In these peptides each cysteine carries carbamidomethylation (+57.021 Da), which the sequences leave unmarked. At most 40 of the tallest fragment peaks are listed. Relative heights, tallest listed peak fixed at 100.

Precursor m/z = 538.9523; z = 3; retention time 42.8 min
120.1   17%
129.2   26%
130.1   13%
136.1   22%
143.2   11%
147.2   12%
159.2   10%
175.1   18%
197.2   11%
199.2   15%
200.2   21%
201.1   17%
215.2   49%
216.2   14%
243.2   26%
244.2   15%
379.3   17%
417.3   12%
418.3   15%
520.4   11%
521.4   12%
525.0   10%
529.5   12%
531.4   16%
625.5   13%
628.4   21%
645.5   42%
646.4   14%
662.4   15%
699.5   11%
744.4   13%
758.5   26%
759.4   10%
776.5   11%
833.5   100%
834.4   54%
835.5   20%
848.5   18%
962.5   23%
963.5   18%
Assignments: 175.1 (y_1 +R); 418.3 (y_3 +EN); 531.4 (y_4 +L); 645.5 (y_5 +N); 758.5 (y_6 +I); 744.4 (b_7); 646.4 (y_5 isotope); 759.4 (y_6 isotope)
Plausible peptides:
1. LSQASEQIINLENR, probability 0.99
Modified residues: none
Precursor error: -1.4 ppm
Bond coverage: 6 of 13
Protein match: Uncharacterized protein (A0A913WWE5)
Protein positions: 1612-1625
Neutral mass: 1613.835 Da
Stretches of unproven order: L1-Q7, E12-N13

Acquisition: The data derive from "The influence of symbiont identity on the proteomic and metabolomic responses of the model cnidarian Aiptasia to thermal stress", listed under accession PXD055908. The sample analysed here came from Exaiptasia diaphana. Sample details: material: host tissue fraction (symbionts removed). The proteins were cleaved with trypsin. Peptides were fragmented with HCD and the spectra were recorded on Orbitrap Fusion Lumos. MS2 resolution: low (0.5 m/z tolerance).